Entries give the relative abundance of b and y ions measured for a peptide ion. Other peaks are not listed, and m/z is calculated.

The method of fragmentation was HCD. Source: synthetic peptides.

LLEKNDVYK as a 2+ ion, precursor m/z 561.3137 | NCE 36
147.113 380 y1
227.175 310 b2
310.176 320 y2
409.245 280 y3
504.772 50 y8^2+
524.271 300 y4
766.409 450 y6
895.452 999 y7
1008.536 460 y8

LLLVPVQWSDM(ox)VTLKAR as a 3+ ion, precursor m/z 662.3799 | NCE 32
175.119 60 y1
227.175 739 b2
246.156 70 y2
340.259 400 b3
374.251 70 y3
417.747 20 y7^2+
439.328 40 b4
487.335 40 y4
518.776 30 y9^2+
588.383 70 y5
611.816 70 y10^2+
675.845 200 y11^2+
687.451 30 y6
725.380 70 y12^2+
773.906 999 y13^2+
823.440 170 y14^2+
834.487 70 y7
879.982 60 y15^2+
936.524 10 y16^2+
949.514 50 y8
1036.546 140 y9
1222.625 160 y10
1350.683 50 y11
1449.752 20 y12
1546.805 20 y13

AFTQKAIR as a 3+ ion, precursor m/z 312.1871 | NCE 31
175.119 879 y1
219.113 60 b2
244.171 60 y4^2+
288.203 320 y2
308.200 40 y5^2+
358.724 270 y6^2+
359.240 759 y3
432.259 40 y7^2+
487.335 999 y4
615.394 310 y5
716.441 140 y6

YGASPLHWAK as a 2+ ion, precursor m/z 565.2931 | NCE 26
147.113 190 y1
218.150 140 y2
221.092 629 b2
292.129 340 b3
376.216 170 y6^2+
379.161 230 b4
404.229 220 y3
419.732 250 y7^2+
455.251 280 y8^2+
476.214 10 b5
483.761 470 y9^2+
492.240 20 b9^2+
541.288 160 y4
589.298 30 b6
654.372 60 y5
726.357 120 b7
751.425 999 y6
838.457 440 y7
909.494 250 y8
912.436 100 b8
966.516 340 y9
983.473 160 b9

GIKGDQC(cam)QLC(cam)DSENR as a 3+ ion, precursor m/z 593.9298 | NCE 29
171.113 29 b2
175.119 43 y1
289.162 101 y2
300.161 29 b6^2+
380.176 116 b7^2+
390.651 159 y6^2+
418.204 58 y3
444.206 116 b8^2+
447.193 29 y7^2+
471.256 72 b5
500.748 58 b9^2+
505.237 261 y4
511.222 14 y8^2+
591.237 14 y9^2+
599.315 130 b6
620.263 463 y5
759.345 130 b7
780.294 999 y6
805.338 101 y13^2+
887.404 203 b8
893.378 405 y7
1000.488 58 b9
1021.437 87 y8

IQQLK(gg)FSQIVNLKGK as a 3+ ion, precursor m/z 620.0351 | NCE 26
147.113 240 y1
204.134 150 y2
242.150 629 b2
370.208 190 b3
483.293 100 b4
493.803 90 y9^2+
544.298 90 b8^2+
559.356 200 y5
567.338 200 y10^2+
600.840 80 b9^2+
658.425 390 y6
688.406 320 y11^2+
707.396 90 b11^2+
725.430 160 b5
744.948 430 y12^2+
771.509 280 y7
808.978 999 y13^2+
872.499 130 b6
873.007 190 y14^2+
986.599 100 y9